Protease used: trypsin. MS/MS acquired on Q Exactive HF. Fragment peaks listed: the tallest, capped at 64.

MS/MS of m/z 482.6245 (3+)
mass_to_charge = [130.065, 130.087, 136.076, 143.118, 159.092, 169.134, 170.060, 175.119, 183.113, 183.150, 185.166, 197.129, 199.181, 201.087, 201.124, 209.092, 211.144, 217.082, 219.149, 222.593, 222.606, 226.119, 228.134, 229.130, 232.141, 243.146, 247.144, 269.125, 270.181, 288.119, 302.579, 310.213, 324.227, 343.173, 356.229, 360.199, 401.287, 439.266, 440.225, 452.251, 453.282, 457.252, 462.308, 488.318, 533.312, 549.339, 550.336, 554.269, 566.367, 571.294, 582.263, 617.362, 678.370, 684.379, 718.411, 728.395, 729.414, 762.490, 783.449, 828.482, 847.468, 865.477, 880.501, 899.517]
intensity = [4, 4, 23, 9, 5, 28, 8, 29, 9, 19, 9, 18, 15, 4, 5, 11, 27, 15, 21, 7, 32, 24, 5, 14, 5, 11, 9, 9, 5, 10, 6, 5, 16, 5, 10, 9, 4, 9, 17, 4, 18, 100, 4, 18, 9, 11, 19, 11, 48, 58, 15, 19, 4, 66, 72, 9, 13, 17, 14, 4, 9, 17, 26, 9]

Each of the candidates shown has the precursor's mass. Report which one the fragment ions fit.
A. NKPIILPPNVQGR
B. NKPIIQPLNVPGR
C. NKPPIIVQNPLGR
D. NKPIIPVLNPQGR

D, sequence NKPIIPVLNPQGR.

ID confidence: 99%
Peak identities: 169.134 = int(PV-CO); 175.119 = y1; 183.150 = int(PI-CO); 197.129 = int(PV); 211.144 = int(PI); 226.119 = b2-NH3; 228.134 = int(LN); 229.130 = y4^2; 232.141 = y2; 243.146 = b2; 310.213 = int(IPV); 324.227 = int(PII); 343.173 = y3-NH3; 360.199 = y3; 440.225 = y4-NH3; 453.282 = b4; 457.252 = y4; 549.339 = b5-NH3; 554.269 = y5-NH3; 566.367 = b5; 571.294 = y5; 684.379 = y6; 762.490 = b7; 783.449 = y7; 880.501 = y8